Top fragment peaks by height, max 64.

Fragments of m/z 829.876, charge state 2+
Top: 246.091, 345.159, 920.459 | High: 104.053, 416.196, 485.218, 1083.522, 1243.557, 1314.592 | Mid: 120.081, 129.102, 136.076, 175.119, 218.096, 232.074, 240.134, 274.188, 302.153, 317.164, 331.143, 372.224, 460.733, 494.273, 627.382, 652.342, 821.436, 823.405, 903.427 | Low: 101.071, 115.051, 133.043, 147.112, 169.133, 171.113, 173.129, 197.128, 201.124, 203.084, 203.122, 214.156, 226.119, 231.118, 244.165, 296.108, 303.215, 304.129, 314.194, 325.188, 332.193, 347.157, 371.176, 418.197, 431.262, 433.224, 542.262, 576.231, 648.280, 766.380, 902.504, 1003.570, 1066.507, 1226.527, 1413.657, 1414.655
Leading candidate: [+43.0058]-AMVAC[+57.0215]YPGNGTGYVR
Confidence: confident, 99%
Modifications: carbamylation on the N-terminus and carbamidomethylation on C5
Formula: C70H107N21O22S2
Bond coverage: 12 of 14
Measured neutral mass: 1657.737 Da
Order not fixed by the main ion series: G10-T11, G12-Y13
Ion assignments: 104.053 immonium M | 115.051 b1 | 133.043 immonium C(cam) | 136.076 immonium Y | 171.113 internal VA | 175.119 y1 | 203.122 internal MV-CO | 218.096 a2 | 231.118 internal MV | 232.074 internal AC[+57.0215] | 246.091 b2 | 274.188 y2 | 302.153 internal MVA | 317.164 a3 | 331.143 internal VAC[+57.0215] | 345.159 b3 | 416.196 b4 | 460.733 y9++ | 494.273 y4 | 542.262 y10++ | 576.231 b5 | 652.342 y6 | 766.380 y7 | 823.405 y8 | 903.427 y9-NH3 | 920.459 y9 | 1083.522 y10 | 1226.527 y11-NH3 | 1243.557 y11 | 1314.592 y12 | 1413.657 y13 | 1414.655 y13 isotope

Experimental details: Sample origin: Homo sapiens. The sample: strain: HEK293T; medium: DMEM with 10% fetal calf serum and 2 mM glutamine; method: Q Exactive, HCD, label-free. The protein sample was treated with trypsin for digestion. Fragmentation: HCD.